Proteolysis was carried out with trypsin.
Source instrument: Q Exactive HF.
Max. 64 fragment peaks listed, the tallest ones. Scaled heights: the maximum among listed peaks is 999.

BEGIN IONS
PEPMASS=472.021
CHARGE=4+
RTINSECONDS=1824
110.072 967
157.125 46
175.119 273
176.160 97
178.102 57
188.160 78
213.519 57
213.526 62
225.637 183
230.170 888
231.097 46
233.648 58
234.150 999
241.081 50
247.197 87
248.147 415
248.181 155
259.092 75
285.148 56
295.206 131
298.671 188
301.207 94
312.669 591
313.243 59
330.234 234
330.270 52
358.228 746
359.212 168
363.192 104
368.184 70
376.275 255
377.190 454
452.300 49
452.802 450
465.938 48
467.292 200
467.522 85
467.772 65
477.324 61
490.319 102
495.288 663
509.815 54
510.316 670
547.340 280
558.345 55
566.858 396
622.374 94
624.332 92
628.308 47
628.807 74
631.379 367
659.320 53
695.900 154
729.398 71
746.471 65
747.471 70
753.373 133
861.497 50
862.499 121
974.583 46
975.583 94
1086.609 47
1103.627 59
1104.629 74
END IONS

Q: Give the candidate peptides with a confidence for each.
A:
1. (tmt)-QHEEIDK(tmt)GNK(tmt) (99%)

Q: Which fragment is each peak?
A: 376.275: y1, 490.319: y2, 547.340: y3, 452.802: y4^2, 510.316: y5^2, 566.858: y6^2, 631.379: y7^2, 695.900: y8^2, 358.228: b1, 495.288: b2, 248.147: b2^2, 624.332: b3, 312.669: b3^2, 753.373: b4, 377.190: b4^2, 558.345: y6-17^2, 622.374: y7-18^2, 368.184: b4-18^2, 330.234: a1, 467.292: a2, 467.522: p-18^4, 467.772: p-17^4, 231.097: internal-EE-28, 241.081: internal-EE-18, 259.092: internal-EE, 110.072: imm. H, 230.170: tag ion

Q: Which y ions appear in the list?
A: y1, y2, y3, y4, y5, y6, y7 and y8.

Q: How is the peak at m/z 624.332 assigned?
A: Assignment for m/z 624.332: b3, i.e. the first 3 residues (QHE), charge 1+.

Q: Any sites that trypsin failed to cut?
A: 1 altogether: after K7.

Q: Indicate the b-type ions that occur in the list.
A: b1, b2, b3 and b4.